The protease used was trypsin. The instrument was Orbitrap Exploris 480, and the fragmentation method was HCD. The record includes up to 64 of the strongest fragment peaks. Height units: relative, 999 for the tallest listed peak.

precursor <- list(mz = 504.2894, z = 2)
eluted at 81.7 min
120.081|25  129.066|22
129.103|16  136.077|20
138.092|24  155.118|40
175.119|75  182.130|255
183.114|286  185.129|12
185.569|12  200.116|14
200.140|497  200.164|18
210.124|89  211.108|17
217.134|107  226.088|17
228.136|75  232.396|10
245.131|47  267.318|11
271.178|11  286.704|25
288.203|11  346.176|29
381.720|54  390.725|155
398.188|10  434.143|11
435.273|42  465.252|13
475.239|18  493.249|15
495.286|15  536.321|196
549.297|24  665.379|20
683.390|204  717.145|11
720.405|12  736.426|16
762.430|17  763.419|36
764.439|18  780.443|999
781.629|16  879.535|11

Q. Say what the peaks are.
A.
  120.081 immonium F
  175.119 y1
  200.140 a2
  210.124 b2-H2O
  211.108 b2-NH3
  217.134 internal PF-CO
  228.136 b2
  245.131 internal PF
  271.178 y2-NH3
  288.203 y2
  346.176 internal PFT
  381.720 y6-H2O(2+)
  390.725 y6(2+)
  435.273 y3
  493.249 internal PFTF
  495.286 parent-H2O(2+)
  536.321 y4
  665.379 y5-H2O
  683.390 y5
  762.430 y6-H2O
  763.419 y6-NH3
  780.443 y6

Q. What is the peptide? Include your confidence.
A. QVPFTFLR (99%)

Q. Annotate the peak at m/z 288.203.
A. m/z 288.203 is due to y2, that is, the last 2 residues (LR), charge 1+.

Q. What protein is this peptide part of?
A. Heat shock protein beta-1 (HSPB1, A0A6J0UIY8, Pogona vitticeps), residues 5 to 12.

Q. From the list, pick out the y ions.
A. y1, y2, y3, y4, y5 and y6.